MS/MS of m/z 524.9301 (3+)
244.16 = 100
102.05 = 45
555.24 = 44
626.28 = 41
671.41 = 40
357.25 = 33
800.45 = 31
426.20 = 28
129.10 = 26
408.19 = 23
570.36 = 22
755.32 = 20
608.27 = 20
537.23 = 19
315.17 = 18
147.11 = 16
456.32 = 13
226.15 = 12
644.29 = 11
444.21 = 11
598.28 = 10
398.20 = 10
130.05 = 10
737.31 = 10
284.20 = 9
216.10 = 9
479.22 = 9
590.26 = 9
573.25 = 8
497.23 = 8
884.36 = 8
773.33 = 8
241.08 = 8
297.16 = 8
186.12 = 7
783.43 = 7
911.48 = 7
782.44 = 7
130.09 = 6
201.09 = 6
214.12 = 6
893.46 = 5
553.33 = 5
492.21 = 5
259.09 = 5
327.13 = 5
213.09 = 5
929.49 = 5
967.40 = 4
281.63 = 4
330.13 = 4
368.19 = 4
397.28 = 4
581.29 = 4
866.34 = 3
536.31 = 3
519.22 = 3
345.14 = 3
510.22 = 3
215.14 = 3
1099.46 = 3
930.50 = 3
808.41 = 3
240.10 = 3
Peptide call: EGKEEAEETNVLPK
Confidence: very strong, 99%
Mods: none
Explained intensity: 75%
Bonds covered: 11 of 13
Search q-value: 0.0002
Ions assigned: 102.05 = a1+; 129.10 = y1-H2O+; 130.09 = y1-NH3+; 147.11 = y1+; 186.12 = internal-GK; 201.09 = internal-EA; 214.12 = internal-NV; 216.10 = internal-TN; 226.15 = y2-H2O+; 241.08 = internal-EE-H2O; 244.16 = y2+; 259.09 = internal-EE; 297.16 = b3-H2O+; 315.17 = b3+; 327.13 = internal-ETN-H2O; 330.13 = internal-EEA; 345.14 = internal-ETN; 357.25 = y3+; 426.20 = b4-H2O+; 444.21 = b4+; 456.32 = y4+; 553.33 = y5-NH3+; 555.24 = b5-H2O+; 570.36 = y5+; 573.25 = b5+; 626.28 = b6-H2O+; 644.29 = b6+; 671.41 = y6+; 755.32 = b7-H2O+; 773.33 = b7+; 782.44 = y7-H2O+; 800.45 = y7+; 884.36 = b8-H2O+; 911.48 = y8-H2O+; 929.49 = y8+; 1099.46 = b10-H2O+

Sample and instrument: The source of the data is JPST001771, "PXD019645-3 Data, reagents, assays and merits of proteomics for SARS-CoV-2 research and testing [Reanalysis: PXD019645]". The sample: material: cells. The enzyme used for digestion was trypsin. Source instrument: Orbitrap Fusion Lumos.